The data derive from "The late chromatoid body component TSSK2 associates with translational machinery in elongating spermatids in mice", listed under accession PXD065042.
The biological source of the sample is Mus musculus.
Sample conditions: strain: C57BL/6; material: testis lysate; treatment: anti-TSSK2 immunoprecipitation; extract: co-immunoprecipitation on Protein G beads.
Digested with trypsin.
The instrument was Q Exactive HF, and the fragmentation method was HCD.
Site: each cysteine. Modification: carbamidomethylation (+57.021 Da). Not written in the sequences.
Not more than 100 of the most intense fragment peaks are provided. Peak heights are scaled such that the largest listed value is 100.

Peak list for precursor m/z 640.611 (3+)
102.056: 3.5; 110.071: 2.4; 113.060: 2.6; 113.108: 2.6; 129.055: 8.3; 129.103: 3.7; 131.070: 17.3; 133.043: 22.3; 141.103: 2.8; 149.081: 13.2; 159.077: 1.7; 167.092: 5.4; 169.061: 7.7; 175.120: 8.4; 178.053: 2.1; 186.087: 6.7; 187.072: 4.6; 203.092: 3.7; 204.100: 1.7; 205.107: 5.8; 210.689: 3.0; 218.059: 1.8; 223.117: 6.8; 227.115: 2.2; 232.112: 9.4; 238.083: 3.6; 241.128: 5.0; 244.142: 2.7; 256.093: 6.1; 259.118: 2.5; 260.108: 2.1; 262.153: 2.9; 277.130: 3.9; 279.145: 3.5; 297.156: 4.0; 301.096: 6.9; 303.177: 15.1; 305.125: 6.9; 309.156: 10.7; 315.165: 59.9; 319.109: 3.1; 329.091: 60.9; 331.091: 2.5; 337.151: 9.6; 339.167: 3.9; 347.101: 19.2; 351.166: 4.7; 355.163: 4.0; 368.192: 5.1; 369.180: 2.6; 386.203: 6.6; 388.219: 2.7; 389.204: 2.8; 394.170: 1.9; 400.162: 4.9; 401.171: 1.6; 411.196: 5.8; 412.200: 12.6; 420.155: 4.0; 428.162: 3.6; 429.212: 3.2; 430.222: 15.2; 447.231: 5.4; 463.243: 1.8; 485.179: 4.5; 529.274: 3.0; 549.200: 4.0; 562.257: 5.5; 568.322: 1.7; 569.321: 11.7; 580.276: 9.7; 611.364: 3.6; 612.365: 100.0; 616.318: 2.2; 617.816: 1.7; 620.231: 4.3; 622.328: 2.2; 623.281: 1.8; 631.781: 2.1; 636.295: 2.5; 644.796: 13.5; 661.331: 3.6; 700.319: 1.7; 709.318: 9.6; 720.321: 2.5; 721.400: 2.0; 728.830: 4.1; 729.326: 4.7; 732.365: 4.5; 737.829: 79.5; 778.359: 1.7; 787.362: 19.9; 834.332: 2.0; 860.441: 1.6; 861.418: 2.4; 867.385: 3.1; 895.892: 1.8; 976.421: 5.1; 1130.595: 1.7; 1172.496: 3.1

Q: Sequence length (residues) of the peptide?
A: 17 residues long.

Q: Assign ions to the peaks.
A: 175.120 = y1+ +R, 303.177 = y2+ +Q, 529.274 = y4+ +PE, 430.222 = y7++ +SRS, 580.276 = y10++ +GQD, 644.796 = y11++ +E, 709.318 = y12++ +E, 737.829 = y13++ +G, 787.362 = y14++ +V, 867.385 = y15++ +C, 895.892 = y16++ +G, 187.072 = b2+ +EG, 347.101 = b3+ +C, 700.319 = y12-H2O++, 728.830 = y13-H2O++, 729.326 = y13-NH3++, 778.359 = y14-H2O++, 169.061 = b2-H2O+, 329.091 = b3-H2O+, 428.162 = b4-H2O+, 485.179 = b5-H2O+, 102.056 = a1+, 159.077 = a2+, 319.109 = a3+, 337.151 = internal PEQ-H2O, 355.163 = internal PEQ, 133.043 = Imm-C(cam)

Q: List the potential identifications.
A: EGCVGEEGQDSRSPEQR
Confidence: secure, 99%

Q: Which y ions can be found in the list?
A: y1, y2, y4, y7, y10, y11, y12, y13, y14, y15 and y16.

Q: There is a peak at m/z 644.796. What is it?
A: Ion: y11++. m/z: 644.796. Corresponds to the last 11 residues (EGQDSRSPEQR), charge 2+.

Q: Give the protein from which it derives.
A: Ciliary microtubule inner protein 4 (Cimip4, Q9D9J2), residues 103 to 119.